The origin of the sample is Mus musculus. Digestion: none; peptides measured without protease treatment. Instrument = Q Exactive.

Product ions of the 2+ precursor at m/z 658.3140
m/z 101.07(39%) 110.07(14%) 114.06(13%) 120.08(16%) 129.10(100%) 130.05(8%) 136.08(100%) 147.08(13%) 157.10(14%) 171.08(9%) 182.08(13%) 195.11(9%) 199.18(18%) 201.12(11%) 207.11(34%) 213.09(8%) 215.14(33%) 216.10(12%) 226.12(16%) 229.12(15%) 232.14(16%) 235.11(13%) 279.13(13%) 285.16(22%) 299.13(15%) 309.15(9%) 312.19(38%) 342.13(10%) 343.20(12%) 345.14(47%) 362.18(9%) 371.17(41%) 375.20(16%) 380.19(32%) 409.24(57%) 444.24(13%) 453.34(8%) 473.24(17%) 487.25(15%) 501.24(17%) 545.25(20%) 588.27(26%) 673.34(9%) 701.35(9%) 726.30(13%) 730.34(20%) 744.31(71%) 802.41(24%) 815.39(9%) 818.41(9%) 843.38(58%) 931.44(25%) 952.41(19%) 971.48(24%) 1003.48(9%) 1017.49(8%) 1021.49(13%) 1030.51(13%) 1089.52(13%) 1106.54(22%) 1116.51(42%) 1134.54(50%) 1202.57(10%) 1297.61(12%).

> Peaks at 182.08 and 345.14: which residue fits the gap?
Difference 163.06, in line with tyrosine (Y) (residue mass 163.06).

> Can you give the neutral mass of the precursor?
From (m/z − 1.00728) × 2 we get 1314.613 Da.

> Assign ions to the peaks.
136.08: imm Y | 744.31: b(7) | 843.38: b(8) | 1134.54: b(10) | 345.14: y(2) | 971.48: b(9) | 1106.54: a(10) | 473.24: y(3) | 299.13: b(3) | 114.06: b(1) | 726.30: b(7)-H2O | 182.08: y(1) | 343.20: internal KDV | 1202.57: y(10) | 815.39: a(8) | 171.08: b(2) | 1017.49: y(8)

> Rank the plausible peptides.
[Acetyl]-AGQSDKDVKYY
Estimated probability: 0.99